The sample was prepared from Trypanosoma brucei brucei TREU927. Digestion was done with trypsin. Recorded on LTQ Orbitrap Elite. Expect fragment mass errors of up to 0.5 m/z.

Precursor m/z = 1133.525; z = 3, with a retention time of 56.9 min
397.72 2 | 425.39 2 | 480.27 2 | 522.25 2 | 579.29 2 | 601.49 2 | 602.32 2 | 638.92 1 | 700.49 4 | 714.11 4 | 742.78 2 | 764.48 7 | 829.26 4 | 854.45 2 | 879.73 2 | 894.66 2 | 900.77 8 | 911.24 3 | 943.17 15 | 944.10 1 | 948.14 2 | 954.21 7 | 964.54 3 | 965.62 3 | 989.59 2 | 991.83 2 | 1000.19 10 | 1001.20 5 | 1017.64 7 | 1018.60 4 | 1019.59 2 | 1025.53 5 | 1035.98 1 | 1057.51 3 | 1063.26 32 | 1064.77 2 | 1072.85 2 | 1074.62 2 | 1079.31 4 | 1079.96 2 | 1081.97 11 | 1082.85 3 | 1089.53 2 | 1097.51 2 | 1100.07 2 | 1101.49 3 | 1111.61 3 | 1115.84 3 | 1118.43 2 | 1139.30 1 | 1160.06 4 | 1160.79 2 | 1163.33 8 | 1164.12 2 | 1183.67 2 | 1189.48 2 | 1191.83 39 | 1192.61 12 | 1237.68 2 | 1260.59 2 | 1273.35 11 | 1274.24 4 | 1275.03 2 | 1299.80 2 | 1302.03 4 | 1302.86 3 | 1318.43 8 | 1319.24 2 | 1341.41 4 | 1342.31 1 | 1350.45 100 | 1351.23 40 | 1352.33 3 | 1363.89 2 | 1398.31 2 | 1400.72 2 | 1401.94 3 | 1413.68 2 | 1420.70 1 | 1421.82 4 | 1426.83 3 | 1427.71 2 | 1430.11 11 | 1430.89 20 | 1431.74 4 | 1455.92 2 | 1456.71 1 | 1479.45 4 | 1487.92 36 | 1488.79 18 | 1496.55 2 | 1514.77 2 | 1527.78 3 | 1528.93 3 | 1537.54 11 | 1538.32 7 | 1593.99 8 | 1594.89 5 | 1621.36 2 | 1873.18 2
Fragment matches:
m/z 480.27: y4
m/z 764.48: y7 +NAV
m/z 964.54: y9 +AE
m/z 1426.83: y13
m/z 714.11: y13++
m/z 1527.78: y14 +T
m/z 829.26: y15++ +E
m/z 943.17: y17++ +PM
m/z 1000.19: y18++ +N
m/z 1081.97: y19++ +Y
m/z 1163.33: y20++ +Y
m/z 1191.83: y21++ +G
m/z 1273.35: y22++ +Y
m/z 1350.45: y24++ +PG
m/z 900.77: y24+++
m/z 1430.11: y25++ +C[+57.0215]
m/z 1487.92: y26++ +D
m/z 1537.54: y27++ +V
m/z 1063.26: y28+++ +L
m/z 700.49: b6
m/z 1017.64: b9 +PGY
m/z 1074.62: b10 +G
m/z 1400.72: b12 +YY
m/z 1514.77: b13 +N
m/z 1318.43: b23++
m/z 1018.60: b9 13C
m/z 1427.71: y13 13C
m/z 1528.93: y14 13C
First choice: IVLVDC[+57.0215]PGYGYYNPMETPHLDAENAVASM[+15.9949]R
How sure: 99%
Modified residues: carbamidomethylation on C6 and oxidation on M29
Formula: C148H224N38O48S3
Intensity explained: 57%
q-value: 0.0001
Protein: G domain-containing protein (Tb08.26A17.870, Q57XB3)
Position in protein: 293-322
Precursor neutral mass: 3397.553 Da